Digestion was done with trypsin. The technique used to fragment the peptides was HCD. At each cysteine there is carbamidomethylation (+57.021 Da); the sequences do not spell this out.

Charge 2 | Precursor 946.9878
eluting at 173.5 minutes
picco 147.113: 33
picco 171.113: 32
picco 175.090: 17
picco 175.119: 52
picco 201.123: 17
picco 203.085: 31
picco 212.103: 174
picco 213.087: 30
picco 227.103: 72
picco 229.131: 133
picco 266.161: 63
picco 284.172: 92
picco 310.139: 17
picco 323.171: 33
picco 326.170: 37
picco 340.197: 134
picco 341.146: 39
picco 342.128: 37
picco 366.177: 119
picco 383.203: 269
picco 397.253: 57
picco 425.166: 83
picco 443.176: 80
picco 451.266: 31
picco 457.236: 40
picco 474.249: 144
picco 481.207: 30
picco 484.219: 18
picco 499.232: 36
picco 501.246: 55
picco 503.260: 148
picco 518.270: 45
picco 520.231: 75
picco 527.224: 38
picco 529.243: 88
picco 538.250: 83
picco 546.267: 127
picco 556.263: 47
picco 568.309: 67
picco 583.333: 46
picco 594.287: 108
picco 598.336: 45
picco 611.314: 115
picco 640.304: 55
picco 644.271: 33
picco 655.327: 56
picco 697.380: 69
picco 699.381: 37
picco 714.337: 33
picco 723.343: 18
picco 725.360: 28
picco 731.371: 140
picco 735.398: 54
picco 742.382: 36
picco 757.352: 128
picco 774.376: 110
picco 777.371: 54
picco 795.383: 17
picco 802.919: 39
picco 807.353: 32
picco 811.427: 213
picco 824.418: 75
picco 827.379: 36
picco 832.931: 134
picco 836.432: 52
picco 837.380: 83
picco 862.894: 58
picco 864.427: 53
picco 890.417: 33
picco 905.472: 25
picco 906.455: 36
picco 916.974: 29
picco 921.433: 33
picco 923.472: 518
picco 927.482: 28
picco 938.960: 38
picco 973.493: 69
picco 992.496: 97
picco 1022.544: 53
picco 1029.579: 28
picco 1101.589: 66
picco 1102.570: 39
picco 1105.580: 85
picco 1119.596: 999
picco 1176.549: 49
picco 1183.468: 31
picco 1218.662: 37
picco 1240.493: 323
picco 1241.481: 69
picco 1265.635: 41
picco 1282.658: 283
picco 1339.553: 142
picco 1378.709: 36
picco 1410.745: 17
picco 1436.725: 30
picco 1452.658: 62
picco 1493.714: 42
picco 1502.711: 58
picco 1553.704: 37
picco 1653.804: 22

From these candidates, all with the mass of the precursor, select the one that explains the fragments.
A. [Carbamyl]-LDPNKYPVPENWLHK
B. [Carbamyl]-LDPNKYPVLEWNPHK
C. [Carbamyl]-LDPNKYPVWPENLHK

Answer: A
Matching the b and y ions to the spectrum gives 13 for A, 10 for B and 11 for C.

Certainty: 99%
Peak annotations: 147.113 -> y1, 284.172 -> y2, 397.253 -> y3, 583.333 -> y4, 697.380 -> y5, 923.472 -> y7, 1022.544 -> y8, 1119.596 -> y9, 1282.658 -> y10, 1410.745 -> y11, 811.427 -> y13^2, 611.314 -> b5, 774.376 -> b6, 266.161 -> y2-H2O, 905.472 -> y7-H2O, 906.455 -> y7-NH3, 503.260 -> y8-NH3^2, 1101.589 -> y9-H2O, 1102.570 -> y9-NH3, 1265.635 -> y10-NH3, 802.919 -> y13-NH3^2, 594.287 -> b5-NH3, 757.352 -> b6-NH3, 326.170 -> int(VPE), 340.197 -> int(PNK), 341.146 -> int(PEN), 527.224 -> int(PENW), 640.304 -> int(PENWL), 699.381 -> int(PNKYPV), 723.343 -> int(PVPENW), 777.371 -> int(PENWLH)